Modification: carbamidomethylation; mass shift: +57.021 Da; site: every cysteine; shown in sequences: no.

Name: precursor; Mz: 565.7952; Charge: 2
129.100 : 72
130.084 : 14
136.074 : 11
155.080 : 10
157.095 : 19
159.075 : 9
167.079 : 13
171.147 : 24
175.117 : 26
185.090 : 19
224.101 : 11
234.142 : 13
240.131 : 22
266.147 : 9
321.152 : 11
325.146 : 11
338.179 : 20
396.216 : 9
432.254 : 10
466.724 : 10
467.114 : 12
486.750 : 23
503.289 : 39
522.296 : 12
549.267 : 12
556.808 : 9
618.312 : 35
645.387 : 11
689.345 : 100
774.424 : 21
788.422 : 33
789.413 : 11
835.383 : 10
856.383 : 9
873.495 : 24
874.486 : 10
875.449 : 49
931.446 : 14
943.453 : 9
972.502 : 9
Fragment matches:
175.117: y1 +R
432.254: y4 +AVS
503.289: y5 +A
618.312: y6 +D
689.345: y7 +A
788.422: y8 +V
875.449: y9 +S
972.502: y10 +P
486.750: y10(2+)
159.075: b2 +TG
325.146: b4-18
155.080: int GP
157.095: int PS-28
167.079: int PS-18
185.090: int PS
Leading candidate: TGPSVADAAVSR
Confidence: very strong, 99%
Could also be: none
Mass error: +2.7 ppm; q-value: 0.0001

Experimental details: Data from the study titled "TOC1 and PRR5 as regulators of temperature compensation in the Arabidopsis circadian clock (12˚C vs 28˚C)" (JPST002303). The biological material was derived from Arabidopsis thaliana. Proteins were proteolysed with trypsin. MS/MS on Orbitrap Exploris 480, fragmentation by HCD.